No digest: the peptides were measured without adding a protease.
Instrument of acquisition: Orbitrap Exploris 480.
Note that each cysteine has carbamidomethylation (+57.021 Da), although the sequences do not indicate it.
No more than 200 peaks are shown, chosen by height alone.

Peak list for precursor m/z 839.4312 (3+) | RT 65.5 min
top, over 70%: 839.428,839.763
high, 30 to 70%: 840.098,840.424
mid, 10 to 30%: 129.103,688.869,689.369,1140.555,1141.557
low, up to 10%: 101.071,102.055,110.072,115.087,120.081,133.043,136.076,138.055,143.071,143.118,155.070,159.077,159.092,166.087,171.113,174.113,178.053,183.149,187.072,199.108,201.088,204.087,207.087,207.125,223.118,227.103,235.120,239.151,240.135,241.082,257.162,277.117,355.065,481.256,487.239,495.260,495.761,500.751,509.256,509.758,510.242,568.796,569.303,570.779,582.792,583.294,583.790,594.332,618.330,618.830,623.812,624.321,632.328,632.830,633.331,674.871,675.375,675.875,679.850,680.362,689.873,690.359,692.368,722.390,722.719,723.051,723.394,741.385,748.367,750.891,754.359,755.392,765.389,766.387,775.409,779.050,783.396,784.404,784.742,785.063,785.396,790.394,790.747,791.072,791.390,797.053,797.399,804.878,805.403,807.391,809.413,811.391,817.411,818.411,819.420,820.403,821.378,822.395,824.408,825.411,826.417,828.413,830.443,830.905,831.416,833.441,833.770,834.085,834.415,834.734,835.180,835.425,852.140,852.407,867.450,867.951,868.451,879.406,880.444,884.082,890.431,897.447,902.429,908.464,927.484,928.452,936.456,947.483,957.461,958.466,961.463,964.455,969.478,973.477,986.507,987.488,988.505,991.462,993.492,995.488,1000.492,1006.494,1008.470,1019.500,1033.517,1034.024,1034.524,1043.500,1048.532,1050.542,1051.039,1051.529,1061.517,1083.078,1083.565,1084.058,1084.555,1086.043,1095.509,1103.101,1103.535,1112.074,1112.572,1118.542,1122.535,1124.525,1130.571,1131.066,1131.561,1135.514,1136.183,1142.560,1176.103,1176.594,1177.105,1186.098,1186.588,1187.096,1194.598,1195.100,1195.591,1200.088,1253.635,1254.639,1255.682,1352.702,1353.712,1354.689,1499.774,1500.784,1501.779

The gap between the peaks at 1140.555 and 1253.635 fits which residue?
The gap is 113.080, which matches leucine or isoleucine (L/I), residue mass 113.084.

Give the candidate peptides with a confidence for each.
  KQCKTHPHFVIPYRCLVGEF (0.99)

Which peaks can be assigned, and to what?
  166.09 y1
  1043.50 y8
  1140.56 y9
  570.78 y9^2+
  1253.64 y10
  1352.70 y11
  1499.77 y12
  867.45 y14^2+
  986.51 y16^2+
  1050.54 y17^2+
  1130.57 y18^2+
  1194.60 y19^2+
  257.16 b2
  783.40 b6
  880.44 b7
  509.26 b8^2+
  582.79 b9^2+
  632.33 b10^2+
  688.87 b11^2+
  1083.08 b17^2+
  1176.10 b19^2+
  277.12 y2-H2O
  1122.54 y9-H2O
  741.39 y12-H2O^2+
  239.15 b2-H2O
  240.14 b2-NH3
  765.39 b6-H2O
  1000.49 b8-NH3
  500.75 b8-NH3^2+
  623.81 b10-NH3^2+
  680.36 b11-NH3^2+
  839.43 precursor^3+
  159.08 int(GE-CO)
  187.07 int(GE)
  207.13 int(HP-CO)
  235.12 int(HP)
  481.26 int(PHFV)
  101.07 imm(Q)
  102.06 imm(E)
  110.07 imm(H)
  120.08 imm(F)
  133.04 imm(C(cam))
  136.08 imm(Y)
  509.76 b8^2+ isotope
  583.29 b9^2+ isotope
  583.79 b9^2+ 2nd isotope
  632.83 b10^2+ isotope
  633.33 b10^2+ 2nd isotope
  689.37 b11^2+ isotope
  689.87 b11^2+ 2nd isotope
  784.40 b6 isotope
  839.76 precursor^3+ isotope
  840.10 precursor^3+ 2nd isotope
  867.95 y14^2+ isotope
  868.45 y14^2+ 2nd isotope
  1051.04 y17^2+ isotope
  1131.07 y18^2+ isotope
  1131.56 y18^2+ 2nd isotope
  1141.56 y9 isotope
  1142.56 y9 2nd isotope
  1195.10 y19^2+ isotope
  1254.64 y10 isotope
  1353.71 y11 isotope
  1500.78 y12 isotope
  1501.78 y12 2nd isotope

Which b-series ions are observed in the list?
b2, b6, b7, b8, b9, b10, b11, b17 and b19.